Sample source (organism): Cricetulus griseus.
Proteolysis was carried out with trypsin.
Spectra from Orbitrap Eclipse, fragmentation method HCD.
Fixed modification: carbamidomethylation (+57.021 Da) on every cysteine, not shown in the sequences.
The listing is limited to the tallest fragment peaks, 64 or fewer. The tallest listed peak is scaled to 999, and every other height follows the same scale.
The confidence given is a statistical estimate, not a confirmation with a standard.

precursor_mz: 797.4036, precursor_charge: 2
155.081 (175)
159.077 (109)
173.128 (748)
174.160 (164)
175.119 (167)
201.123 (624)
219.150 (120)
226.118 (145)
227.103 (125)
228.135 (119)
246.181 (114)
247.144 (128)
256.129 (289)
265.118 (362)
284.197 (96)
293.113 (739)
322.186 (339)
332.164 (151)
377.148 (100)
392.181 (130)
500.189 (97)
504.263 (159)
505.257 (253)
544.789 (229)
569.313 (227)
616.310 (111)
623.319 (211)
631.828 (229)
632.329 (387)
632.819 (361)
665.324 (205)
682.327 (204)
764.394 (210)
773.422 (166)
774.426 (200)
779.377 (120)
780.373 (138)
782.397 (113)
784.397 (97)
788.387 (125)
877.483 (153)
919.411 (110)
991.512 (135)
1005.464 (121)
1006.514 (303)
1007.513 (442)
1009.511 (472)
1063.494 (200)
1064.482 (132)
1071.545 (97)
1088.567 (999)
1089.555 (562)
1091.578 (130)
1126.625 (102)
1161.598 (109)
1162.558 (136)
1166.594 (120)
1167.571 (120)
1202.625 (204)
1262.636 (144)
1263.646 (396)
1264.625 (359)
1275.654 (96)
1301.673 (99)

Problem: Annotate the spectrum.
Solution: 665.324 is y5 | 764.394 is y6 +V | 877.483 is y7 +L | 991.512 is y8 +N | 1088.567 is y9 +P | 544.789 is y9^2+ | 1202.625 is y10 +N | 1301.673 is y11 +V | 293.113 is b2 +YE | 392.181 is b3 +V | 1071.545 is y9-NH3 | 265.118 is a2 | 788.387 is prec-H2O^2+

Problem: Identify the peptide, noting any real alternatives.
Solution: YEVNPNLVNQFEK, probability 90%